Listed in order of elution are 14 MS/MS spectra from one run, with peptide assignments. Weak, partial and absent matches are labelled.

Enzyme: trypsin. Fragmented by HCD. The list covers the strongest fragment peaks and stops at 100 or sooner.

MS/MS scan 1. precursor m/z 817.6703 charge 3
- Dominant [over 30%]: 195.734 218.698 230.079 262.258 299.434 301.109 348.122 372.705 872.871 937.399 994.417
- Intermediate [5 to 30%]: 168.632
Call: GGDAYNEDSDEEQHGGHHGQGVR
Posterior probability: 60%
Ion assignments:
b3 230.079
b4 301.109
y16++ 872.871
y17++ 937.399
y18++ 994.417

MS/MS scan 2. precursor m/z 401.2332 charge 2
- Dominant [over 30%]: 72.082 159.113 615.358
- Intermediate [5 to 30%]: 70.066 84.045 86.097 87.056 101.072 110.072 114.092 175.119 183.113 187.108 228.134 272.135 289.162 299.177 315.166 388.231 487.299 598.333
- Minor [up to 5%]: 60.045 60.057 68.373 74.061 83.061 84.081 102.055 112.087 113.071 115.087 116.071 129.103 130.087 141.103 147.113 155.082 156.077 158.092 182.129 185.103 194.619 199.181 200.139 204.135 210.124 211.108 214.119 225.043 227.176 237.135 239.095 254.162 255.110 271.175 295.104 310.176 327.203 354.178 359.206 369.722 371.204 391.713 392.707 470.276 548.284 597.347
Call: SVQVVNR
Posterior probability: 99%
Explained intensity: 72% | Residues whose order the peaks leave open: S1-V2
Ion assignments:
a1 60.045
V immonium 72.082
Q-NH3 immonium 84.045
N immonium 87.056
Q immonium 101.072
R-NH3 immonium 112.087
y1-NH3 158.092
a2 159.113
y1 175.119
b2 187.108
int VQ-CO 200.139
int VN 214.119
int VQ 228.134
y2-NH3 272.135
y2 289.162
b3 315.166
int VQV 327.203
y3-NH3 371.204
y3 388.231
y4-NH3 470.276
y4 487.299
y5-NH3 598.333
y5 615.358

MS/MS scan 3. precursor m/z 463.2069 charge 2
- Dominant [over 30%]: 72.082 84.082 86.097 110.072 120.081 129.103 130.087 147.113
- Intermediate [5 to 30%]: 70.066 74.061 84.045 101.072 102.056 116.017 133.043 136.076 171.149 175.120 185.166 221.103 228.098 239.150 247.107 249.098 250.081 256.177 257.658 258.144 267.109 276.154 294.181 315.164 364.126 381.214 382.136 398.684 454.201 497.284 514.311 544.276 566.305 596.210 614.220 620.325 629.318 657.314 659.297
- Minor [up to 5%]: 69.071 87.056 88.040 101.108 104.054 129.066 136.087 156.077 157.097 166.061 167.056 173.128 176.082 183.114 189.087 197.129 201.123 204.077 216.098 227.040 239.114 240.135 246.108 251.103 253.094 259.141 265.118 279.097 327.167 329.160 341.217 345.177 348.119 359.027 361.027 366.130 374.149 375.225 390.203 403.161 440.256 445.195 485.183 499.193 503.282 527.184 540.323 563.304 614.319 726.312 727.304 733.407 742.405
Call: EHDYSFK
Posterior probability: 99%
Explained intensity: 43% | Residues whose order the peaks leave open: none
Ion assignments:
E-H2O immonium 84.045
K-NH3 immonium 84.082
D immonium 88.040
K immonium 101.108
a1 102.056
H immonium 110.072
F immonium 120.081
y1-H2O 129.103
y1-NH3 130.087
Y immonium 136.076
y1 147.113
a2 239.114
b2-H2O 249.098
b2 267.109
y2 294.181
int DYS-H2O 348.119
b3-H2O 364.126
int DYS 366.130
y3 381.214
b3 382.136
y6++ 398.684
prec-H2O++ 454.201
b4-H2O 527.184
y4 544.276
b5-H2O 614.220
y5 659.297

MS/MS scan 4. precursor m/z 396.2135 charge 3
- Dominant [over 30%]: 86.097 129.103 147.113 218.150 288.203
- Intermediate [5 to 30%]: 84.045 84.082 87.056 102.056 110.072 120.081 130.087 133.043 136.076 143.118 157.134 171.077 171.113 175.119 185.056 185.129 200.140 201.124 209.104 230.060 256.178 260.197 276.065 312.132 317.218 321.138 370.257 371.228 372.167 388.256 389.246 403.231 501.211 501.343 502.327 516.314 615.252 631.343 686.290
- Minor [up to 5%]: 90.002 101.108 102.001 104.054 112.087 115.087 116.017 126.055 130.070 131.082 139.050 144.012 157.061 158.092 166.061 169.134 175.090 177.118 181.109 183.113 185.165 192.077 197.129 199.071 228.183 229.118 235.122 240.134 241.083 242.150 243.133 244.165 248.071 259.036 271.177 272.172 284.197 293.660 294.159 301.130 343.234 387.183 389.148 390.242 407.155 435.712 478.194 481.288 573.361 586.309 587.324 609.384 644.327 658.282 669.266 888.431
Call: AHYENALAVAK
Posterior probability: 99%
Explained intensity: 53% | Residues whose order the peaks leave open: A1-H2
Ion assignments:
E-H2O immonium 84.045
K-NH3 immonium 84.082
L/I immonium 86.097
N immonium 87.056
K immonium 101.108
E immonium 102.056
H immonium 110.072
y1-H2O 129.103
y1-NH3 130.087
Y immonium 136.076
y1 147.113
a2 181.109
y2-H2O 200.140
y2-NH3 201.124
b2 209.104
y2 218.150
int AVA 242.150
int LAV 284.197
y3 317.218
y4-NH3 371.228
b3 372.167
y4 388.256
int YEN-H2O 389.148
int YEN 407.155
b8++ 435.712
int YENA 478.194
b4 501.211
y5 501.343
b5 615.252
b6-NH3 669.266
b6 686.290

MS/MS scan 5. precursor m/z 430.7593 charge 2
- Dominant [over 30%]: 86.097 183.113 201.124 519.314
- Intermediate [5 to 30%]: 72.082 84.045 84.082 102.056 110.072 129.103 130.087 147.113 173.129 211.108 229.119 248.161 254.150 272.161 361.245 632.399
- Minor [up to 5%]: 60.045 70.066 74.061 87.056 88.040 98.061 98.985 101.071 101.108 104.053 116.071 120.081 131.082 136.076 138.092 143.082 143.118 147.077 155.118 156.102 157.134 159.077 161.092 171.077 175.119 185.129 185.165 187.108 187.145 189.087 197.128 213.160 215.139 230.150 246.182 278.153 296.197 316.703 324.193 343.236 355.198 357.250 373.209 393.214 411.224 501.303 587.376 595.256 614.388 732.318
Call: EVLSALTK
Posterior probability: 99%
Explained intensity: 76% | Residues whose order the peaks leave open: E1-V2, S4-A5
Ion assignments:
S immonium 60.045
V immonium 72.082
T immonium 74.061
E-H2O immonium 84.045
K-NH3 immonium 84.082
L/I immonium 86.097
K immonium 101.108
a1 102.056
y1-H2O 129.103
y1-NH3 130.087
int SA-CO 131.082
y1 147.113
int AL-CO 157.134
int SA 159.077
int AL 185.129
int VL-CO 185.165
int LT-CO 187.145
int LT-H2O 197.128
a2 201.124
b2-H2O 211.108
int VL 213.160
int LT 215.139
b2 229.119
y2-H2O 230.150
y2 248.161
int LSA-H2O 254.150
int LSA 272.161
y6++ 316.703
b3-H2O 324.193
y3-H2O 343.236
y3 361.245
int SALT 373.209
b4-H2O 411.224
y5-H2O 501.303
y5 519.314
y6-H2O 614.388
y6 632.399

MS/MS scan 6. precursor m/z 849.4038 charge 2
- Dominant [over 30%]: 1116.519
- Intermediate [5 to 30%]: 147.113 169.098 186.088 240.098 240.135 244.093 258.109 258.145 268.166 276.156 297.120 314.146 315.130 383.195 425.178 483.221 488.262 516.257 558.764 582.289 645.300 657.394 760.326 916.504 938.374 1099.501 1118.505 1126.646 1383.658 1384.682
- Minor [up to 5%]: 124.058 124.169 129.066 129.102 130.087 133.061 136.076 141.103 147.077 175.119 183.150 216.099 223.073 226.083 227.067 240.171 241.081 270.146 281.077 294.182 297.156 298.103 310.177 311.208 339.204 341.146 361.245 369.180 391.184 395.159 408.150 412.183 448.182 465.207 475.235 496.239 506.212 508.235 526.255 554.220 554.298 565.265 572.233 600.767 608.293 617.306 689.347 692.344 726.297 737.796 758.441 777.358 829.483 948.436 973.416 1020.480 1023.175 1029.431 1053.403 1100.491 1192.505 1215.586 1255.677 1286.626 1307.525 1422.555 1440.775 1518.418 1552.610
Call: DQAPAVPAGNSGSAWNR
Posterior probability: 99%
Explained intensity: 46% | Residues whose order the peaks leave open: D1-Q2, P7-A8, G9-N10, S11-N16
Ion assignments:
int AG 129.066
int AP-CO 141.103
int AP 169.098
y1 175.119
a2 216.099
b2-H2O 226.083
b2-NH3 227.067
int APA 240.135
b2 244.093
int PAV 268.166
b3-H2O 297.120
int QAP 297.156
b3-NH3 298.103
b3 315.130
int APAV 339.204
b4-NH3 395.159
b4 412.183
b5-H2O 465.207
b5 483.221
y11++ 558.764
b6-NH3 565.265
b6 582.289
y12++ 608.293
y14++ 692.344
y7 777.358
y9 948.436
y11-NH3 1099.501
y11 1116.519
y12 1215.586
y13 1286.626
Probably mixed in: EQGQEPISATPAQLTK (2+), giving y1 147.113, b2 258.109, y3 361.245, b5 572.233, y6 657.394, y7 758.441, y8 829.483, y9 916.504, y11 1126.646, y14 1440.775

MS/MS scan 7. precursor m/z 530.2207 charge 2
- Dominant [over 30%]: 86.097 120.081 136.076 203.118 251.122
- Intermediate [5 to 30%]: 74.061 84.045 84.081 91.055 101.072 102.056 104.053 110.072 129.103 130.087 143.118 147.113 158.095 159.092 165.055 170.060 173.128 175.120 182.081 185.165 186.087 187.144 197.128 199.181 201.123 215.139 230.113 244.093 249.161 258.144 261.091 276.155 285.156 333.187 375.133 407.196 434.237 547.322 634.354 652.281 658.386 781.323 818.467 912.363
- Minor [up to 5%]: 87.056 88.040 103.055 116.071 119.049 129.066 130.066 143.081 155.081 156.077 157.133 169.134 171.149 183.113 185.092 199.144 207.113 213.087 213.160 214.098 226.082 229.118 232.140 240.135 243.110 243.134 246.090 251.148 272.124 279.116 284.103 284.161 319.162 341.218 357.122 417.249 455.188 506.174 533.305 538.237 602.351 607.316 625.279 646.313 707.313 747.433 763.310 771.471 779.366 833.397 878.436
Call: FMENMMEK
Posterior probability: 99%
Explained intensity: 36% | Residues whose order the peaks leave open: none
Ion assignments:
E-H2O immonium 84.045
K-NH3 immonium 84.081
N immonium 87.056
E immonium 102.056
M immonium 104.053
F immonium 120.081
y1-H2O 129.103
y1-NH3 130.087
y1 147.113
a2 251.122
y2-H2O 258.144
y2 276.155
b2 279.116
int MEN-H2O 357.122
int MEN 375.133
y3 407.196
int MENM 506.174
y4 538.237
y5 652.281
y6-H2O 763.310
y6 781.323
y7 912.363

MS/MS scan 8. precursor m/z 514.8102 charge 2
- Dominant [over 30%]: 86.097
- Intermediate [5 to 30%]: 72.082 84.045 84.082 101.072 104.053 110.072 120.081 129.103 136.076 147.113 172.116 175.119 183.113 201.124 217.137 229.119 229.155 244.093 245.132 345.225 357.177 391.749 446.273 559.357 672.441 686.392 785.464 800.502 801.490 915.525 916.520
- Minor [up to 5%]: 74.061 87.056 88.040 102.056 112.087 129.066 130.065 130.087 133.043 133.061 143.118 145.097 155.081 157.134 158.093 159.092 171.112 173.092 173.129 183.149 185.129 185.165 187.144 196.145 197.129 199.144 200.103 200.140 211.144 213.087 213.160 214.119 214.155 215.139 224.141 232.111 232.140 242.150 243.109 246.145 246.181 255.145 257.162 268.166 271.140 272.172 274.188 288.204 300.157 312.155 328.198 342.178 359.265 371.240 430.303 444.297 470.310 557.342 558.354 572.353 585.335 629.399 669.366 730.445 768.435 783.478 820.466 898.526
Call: LDQLITAVR
Posterior probability: 99%
Explained intensity: 55% | Residues whose order the peaks leave open: none
Ion assignments:
V immonium 72.082
T immonium 74.061
Q-NH3 immonium 84.045
L/I immonium 86.097
D immonium 88.040
Q immonium 101.072
R-NH3 immonium 112.087
int AV-CO 143.118
int TA-CO 145.097
int TA-H2O 155.081
y1-NH3 158.093
int AV 171.112
int TA 173.092
y1 175.119
int IT-CO 187.144
int IT-H2O 197.129
a2 201.124
int QL-CO 214.155
int IT 215.139
b2 229.119
int QL 242.150
int DQ 244.093
y2-NH3 257.162
y2 274.188
y3-NH3 328.198
y3 345.225
b3 357.177
y7-H2O++ 391.749
y4 446.273
y5 559.357
y6 672.441
y7-NH3 783.478
y7 800.502
y8 915.525

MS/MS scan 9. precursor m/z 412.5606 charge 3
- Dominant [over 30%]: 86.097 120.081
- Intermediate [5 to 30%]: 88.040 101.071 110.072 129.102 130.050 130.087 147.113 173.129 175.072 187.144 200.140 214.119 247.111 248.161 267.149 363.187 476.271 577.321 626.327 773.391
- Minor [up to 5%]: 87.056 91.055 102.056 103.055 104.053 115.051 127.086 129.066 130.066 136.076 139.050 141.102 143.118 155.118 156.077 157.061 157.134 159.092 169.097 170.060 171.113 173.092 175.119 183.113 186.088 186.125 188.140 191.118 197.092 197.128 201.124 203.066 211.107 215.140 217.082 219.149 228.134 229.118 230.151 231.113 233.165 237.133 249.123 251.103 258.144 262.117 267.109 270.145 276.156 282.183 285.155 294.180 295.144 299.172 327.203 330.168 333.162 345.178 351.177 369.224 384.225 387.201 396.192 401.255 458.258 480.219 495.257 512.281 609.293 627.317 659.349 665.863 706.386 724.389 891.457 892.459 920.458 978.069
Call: VNIGQFTLDTK
Posterior probability: 99%
Explained intensity: 68% | Residues whose order the peaks leave open: V1-N2
Ion assignments:
L/I immonium 86.097
N immonium 87.056
D immonium 88.040
Q immonium 101.071
F immonium 120.081
y1-H2O 129.102
y1-NH3 130.087
int IG-CO 143.118
y1 147.113
int IG 171.113
y3-H2O++ 173.092
int GQ 186.088
a2 186.125
int TL-CO 187.144
b2-NH3 197.092
int TL-H2O 197.128
int NI-CO 200.140
int LD-CO 201.124
b2 214.119
int TL 215.140
int DT 217.082
int NI 228.134
int LD 229.118
y2-H2O 230.151
int FT-H2O 231.113
y2 248.161
int FT 249.123
int NIG 285.155
int IGQ 299.172
b3 327.203
int TLD 330.168
y3-H2O 345.178
y3 363.187
b4 384.225
y4-H2O 458.258
y4 476.271
b5-NH3 495.257
b5 512.281
y5 577.321
b6 659.349
y6 724.389
y8-H2O 891.457

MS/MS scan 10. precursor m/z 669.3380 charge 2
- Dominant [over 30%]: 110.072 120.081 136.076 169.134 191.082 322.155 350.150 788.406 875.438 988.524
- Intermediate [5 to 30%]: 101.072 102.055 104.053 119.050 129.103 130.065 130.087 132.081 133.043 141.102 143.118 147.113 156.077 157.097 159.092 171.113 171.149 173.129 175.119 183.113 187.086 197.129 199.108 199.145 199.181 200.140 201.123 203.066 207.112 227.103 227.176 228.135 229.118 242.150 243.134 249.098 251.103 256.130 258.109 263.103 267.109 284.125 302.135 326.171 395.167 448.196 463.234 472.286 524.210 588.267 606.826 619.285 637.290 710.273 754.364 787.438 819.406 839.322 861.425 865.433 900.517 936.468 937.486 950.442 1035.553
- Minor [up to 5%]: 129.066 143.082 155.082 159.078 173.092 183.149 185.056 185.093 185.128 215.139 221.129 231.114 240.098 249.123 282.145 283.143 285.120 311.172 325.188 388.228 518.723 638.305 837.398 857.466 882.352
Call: YWLSPATWASR
Posterior probability: 99%
Explained intensity: 31% | Residues whose order the peaks leave open: Y1-W2, P5-T7, W8-S10
Ion assignments:
Y immonium 136.076
W immonium 159.092
y1 175.119
int SPA 256.130
a2 322.155
b2 350.150
b3 463.234
y7 788.406
b7 819.406
y8 875.438
y9 988.524

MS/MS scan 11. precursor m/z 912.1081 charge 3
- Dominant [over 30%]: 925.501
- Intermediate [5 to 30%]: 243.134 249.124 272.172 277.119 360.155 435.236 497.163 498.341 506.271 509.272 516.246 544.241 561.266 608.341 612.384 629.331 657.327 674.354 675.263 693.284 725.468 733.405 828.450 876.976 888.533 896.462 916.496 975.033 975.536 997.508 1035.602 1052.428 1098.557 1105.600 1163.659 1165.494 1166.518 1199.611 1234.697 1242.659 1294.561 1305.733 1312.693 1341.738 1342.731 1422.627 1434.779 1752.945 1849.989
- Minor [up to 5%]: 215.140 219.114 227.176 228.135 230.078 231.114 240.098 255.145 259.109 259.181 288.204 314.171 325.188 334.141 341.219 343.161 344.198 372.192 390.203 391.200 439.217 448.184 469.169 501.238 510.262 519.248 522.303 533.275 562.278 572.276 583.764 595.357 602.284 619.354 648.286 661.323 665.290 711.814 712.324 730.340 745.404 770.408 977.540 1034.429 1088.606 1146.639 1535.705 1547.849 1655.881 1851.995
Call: EDDHPVPFDLEQLTTTYNLAYPR
Posterior probability: 99%
Explained intensity: 25% | Residues whose order the peaks leave open: E1-H4, P5-V6, P7-D9, L10-E11, P22-R23
Ion assignments:
y2-NH3 255.145
y2 272.172
int VPF 344.198
int PFD 360.155
int YNL 391.200
y3 435.236
a4 469.169
b4 497.163
y4 506.271
int PFDLE 602.284
y5 619.354
a6 665.290
b6-H2O 675.263
b6 693.284
b12++ 711.814
int PFDLEQ 730.340
y6 733.405
y7 896.462
y8 997.508
b9-H2O 1034.429
b9 1052.428
y9 1098.557
y10 1199.611
b11 1294.561
y11 1312.693
b12 1422.627
b13 1535.705
Probably mixed in: AFDNLLIVPPGSGIVHQVNLEYLAR (3+), giving b2 219.114, b3 334.141, b4 448.184, y4 522.303, b5 561.266, b6 674.354, y8 977.540, y9 1105.600, y10 1242.659, y15 1655.881, y16 1752.945, y17 1849.989

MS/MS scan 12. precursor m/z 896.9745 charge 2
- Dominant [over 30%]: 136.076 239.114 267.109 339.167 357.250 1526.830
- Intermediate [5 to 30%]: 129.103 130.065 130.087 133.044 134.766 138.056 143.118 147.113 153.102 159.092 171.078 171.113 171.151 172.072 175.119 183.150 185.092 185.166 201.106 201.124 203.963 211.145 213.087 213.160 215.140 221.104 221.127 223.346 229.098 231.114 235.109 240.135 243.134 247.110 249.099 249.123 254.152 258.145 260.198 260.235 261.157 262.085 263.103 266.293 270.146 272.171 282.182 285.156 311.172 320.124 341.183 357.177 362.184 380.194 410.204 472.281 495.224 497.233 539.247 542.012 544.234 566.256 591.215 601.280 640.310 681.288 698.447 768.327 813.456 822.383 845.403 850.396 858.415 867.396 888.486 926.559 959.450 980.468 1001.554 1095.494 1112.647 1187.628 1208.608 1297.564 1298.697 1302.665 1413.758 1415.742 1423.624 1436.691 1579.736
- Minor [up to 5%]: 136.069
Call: HEIDADSVIDLIDPLK
Posterior probability: 99%
Explained intensity: 50% | Residues whose order the peaks leave open: H1-E2
Ion assignments:
y1-H2O 129.103
y1-NH3 130.087
y1 147.113
int PL-CO 183.150
int DP-CO 185.092
int VI-CO 185.166
int PL 211.145
int DP 213.087
int VI 213.160
int EI-CO 215.140
a2 239.114
int EI 243.134
b2-H2O 249.099
y2 260.198
b2 267.109
y3 357.250
b3-H2O 362.184
b3 380.194
y4 472.281
b4 495.224
b10-H2O++ 539.247
b5 566.256
b6 681.288
y6 698.447
b7 768.327
b8 867.396
y8 926.559
b9 980.468
b10 1095.494
y10 1112.647
y12 1298.697
y13 1413.758
b13 1436.691
y14 1526.830

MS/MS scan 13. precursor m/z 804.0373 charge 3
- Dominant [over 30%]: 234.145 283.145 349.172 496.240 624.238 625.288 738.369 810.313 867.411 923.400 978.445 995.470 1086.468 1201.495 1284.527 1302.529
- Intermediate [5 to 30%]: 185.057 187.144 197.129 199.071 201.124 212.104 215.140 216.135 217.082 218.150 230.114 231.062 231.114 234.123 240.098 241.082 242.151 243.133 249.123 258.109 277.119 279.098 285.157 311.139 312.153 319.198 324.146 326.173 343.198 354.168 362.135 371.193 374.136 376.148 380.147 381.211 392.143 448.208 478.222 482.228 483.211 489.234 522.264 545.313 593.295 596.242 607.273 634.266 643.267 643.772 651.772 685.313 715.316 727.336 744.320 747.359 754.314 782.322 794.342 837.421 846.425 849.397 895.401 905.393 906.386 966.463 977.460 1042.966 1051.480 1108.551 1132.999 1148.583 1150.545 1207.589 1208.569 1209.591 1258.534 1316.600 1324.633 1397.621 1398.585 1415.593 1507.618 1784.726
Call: DDQQHWLYDTIQEIEFDSK
Posterior probability: 99%
Explained intensity: 75% | Residues whose order the peaks leave open: Q3-H5, S18-K19
Ion assignments:
int TI-CO 187.144
int TI-H2O 197.129
int DT-H2O 199.071
int TI 215.140
y2-H2O 216.135
int DT 217.082
int QE-CO 230.114
b2 231.062
y2 234.145
int QE-H2O 240.098
int IQ 242.151
int EI 243.133
int EF-CO 249.123
int QE 258.109
int EF 277.119
int YD 279.098
int HW 324.146
int TIQ 343.198
y3 349.172
int YDT-H2O 362.135
int IQE 371.193
int EFD-H2O 374.136
int YDT 380.147
int EFD 392.143
y8-H2O++ 489.234
y4 496.240
a5 596.242
y5-H2O 607.273
b5 624.238
y5 625.288
b10-NH3++ 643.267
b10-NH3++ isotope 643.772
b10++ 651.772
y6 738.369
a6 782.322
b6 810.313
y7-H2O 849.397
y7 867.411
a7 895.401
b7-H2O 905.393
b7-NH3 906.386
b7 923.400
y8-H2O 977.460
y8-NH3 978.445
y8 995.470
b8 1086.468
y9 1108.551
b9 1201.495
y10 1209.591
b10-H2O 1284.527
b10 1302.529
y11 1324.633
b11-H2O 1397.621
b11-NH3 1398.585

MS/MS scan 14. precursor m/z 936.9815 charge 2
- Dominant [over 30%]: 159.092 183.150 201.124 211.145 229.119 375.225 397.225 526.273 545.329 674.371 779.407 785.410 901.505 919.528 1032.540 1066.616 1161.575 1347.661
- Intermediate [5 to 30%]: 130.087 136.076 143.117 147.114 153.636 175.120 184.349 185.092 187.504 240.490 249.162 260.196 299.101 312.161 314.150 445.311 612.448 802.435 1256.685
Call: DLSPLWEMVQEGIDLK
Posterior probability: 99%
Explained intensity: 72% | Residues whose order the peaks leave open: D1-L2, P4-L5, G12-I13
Ion assignments:
y1-NH3 130.087
y1 147.114
W immonium 159.092
int PL-CO 183.150
int SP 185.092
a2 201.124
int PL 211.145
b2 229.119
y2 260.196
y3 375.225
int PLW 397.225
y5 545.329
y6 674.371
y13++ 779.407
y7-NH3 785.410
y7 802.435
y8 901.505
y9 1032.540
y10 1161.575
y11 1347.661